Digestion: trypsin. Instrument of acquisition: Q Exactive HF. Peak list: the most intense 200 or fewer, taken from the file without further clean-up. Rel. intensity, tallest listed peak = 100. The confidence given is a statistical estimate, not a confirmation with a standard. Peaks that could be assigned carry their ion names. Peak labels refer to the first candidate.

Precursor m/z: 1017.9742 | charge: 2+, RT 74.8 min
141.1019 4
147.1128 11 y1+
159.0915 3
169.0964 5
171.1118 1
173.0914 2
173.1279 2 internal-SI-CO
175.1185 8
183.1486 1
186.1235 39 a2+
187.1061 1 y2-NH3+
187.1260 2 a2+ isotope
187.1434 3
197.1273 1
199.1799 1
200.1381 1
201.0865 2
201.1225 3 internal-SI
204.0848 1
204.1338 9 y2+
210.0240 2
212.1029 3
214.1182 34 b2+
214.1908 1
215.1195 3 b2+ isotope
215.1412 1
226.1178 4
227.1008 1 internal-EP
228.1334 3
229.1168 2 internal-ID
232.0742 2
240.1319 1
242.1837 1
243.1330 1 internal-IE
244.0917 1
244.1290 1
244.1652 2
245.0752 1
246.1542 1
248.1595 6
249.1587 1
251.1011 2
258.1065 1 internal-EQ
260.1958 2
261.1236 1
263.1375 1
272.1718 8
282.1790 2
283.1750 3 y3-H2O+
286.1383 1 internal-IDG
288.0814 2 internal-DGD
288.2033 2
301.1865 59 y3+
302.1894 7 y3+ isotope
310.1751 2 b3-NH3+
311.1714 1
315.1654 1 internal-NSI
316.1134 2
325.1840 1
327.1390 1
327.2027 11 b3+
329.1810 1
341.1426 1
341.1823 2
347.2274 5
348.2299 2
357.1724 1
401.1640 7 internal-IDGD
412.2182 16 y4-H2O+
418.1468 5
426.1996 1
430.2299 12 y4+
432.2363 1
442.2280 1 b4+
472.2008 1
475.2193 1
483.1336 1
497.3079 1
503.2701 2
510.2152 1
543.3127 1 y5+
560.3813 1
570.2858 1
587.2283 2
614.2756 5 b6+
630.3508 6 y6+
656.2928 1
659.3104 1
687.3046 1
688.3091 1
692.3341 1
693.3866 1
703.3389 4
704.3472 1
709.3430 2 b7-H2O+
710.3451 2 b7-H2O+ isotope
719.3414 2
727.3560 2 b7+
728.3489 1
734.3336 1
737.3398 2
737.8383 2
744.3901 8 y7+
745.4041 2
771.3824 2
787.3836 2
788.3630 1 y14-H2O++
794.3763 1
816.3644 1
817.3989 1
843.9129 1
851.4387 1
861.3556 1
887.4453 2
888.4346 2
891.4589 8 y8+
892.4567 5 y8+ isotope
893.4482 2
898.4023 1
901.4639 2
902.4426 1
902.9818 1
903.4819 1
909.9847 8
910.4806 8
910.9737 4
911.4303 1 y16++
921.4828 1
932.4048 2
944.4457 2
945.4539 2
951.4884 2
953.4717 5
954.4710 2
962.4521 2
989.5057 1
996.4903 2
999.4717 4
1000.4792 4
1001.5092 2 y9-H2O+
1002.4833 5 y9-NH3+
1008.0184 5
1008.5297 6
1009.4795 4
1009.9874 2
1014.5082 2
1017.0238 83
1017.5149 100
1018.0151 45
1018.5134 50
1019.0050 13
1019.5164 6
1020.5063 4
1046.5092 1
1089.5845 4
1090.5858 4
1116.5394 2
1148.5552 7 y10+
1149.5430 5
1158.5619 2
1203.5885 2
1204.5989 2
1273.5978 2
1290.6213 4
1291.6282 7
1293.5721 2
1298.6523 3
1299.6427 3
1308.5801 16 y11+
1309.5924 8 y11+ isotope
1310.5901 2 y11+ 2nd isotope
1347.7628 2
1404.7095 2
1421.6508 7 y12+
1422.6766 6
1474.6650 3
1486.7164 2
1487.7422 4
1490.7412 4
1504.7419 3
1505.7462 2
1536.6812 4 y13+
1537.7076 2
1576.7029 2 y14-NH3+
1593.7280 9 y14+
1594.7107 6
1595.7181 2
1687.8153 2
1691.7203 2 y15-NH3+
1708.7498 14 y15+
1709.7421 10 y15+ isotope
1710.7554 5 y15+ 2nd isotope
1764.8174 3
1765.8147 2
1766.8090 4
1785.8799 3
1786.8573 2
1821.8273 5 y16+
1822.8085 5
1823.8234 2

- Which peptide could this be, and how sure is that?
  NVIDGDLC[+57.0215]EQFNSIEPGK (99%)

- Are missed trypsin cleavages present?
  Missed cleavages: none.